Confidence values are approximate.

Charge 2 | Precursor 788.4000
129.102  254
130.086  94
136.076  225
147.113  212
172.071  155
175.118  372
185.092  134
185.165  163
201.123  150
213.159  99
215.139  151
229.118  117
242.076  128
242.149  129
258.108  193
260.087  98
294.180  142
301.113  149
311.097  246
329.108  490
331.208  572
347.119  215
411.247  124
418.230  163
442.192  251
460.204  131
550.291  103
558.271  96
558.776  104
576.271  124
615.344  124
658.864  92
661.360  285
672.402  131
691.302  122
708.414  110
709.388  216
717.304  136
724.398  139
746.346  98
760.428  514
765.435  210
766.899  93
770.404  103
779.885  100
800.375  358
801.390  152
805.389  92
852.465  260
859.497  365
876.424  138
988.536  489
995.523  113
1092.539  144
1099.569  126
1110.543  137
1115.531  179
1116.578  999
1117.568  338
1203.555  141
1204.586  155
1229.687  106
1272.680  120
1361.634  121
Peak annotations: [(147.113, "y(1)"), (418.230, "y(4)"), (661.360, "y(6)"), (760.428, "y(7)"), (859.497, "y(8)"), (988.536, "y(9)"), (1229.687, "y(11)"), (615.344, "y(11)^2+"), (658.864, "y(12)^2+"), (709.388, "y(13)^2+"), (260.087, "b(2)"), (347.119, "b(3)"), (460.204, "b(4)"), (717.304, "b(6)"), (129.102, "y(1)-H2O"), (130.086, "y(1)-NH3"), (1099.569, "y(10)-NH3"), (550.291, "y(10)-NH3^2+"), (242.076, "b(2)-H2O"), (329.108, "b(3)-H2O"), (442.192, "b(4)-H2O"), (779.885, "prec-NH3^2+"), (185.092, "int(PS)"), (201.123, "int(SI)"), (229.118, "int(EV)"), (242.149, "int(IQ)"), (258.108, "int(QE)")]
Peptide call: [+43.0058]-DTSIQEVVSRPSSK (prob. 0.99)
Chemical formula: C64H110N20O26 | Precursor mass error: -2.9 ppm | Backbone bonds with an ion: 10 of 13 | Protein: MAP7 domain-containing protein 3 (MAP7D3, Q8IWC1) | Residues: 820-833 | Organism: Homo sapiens | Neutral mass: 1574.785 Da | Residues the ladder does not order: S9-R10, P11-S13

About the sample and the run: The specimen is from Homo sapiens. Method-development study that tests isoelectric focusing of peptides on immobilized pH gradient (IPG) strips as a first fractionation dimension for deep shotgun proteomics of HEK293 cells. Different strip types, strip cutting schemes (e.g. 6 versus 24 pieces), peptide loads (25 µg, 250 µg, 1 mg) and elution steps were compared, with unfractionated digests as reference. Conditions of this sample: run type: fraction series; strain: HEK293; material: cells; dose: 250 µg peptide; fraction: 02. The protease used was trypsin. Precursor fragmentation: HCD.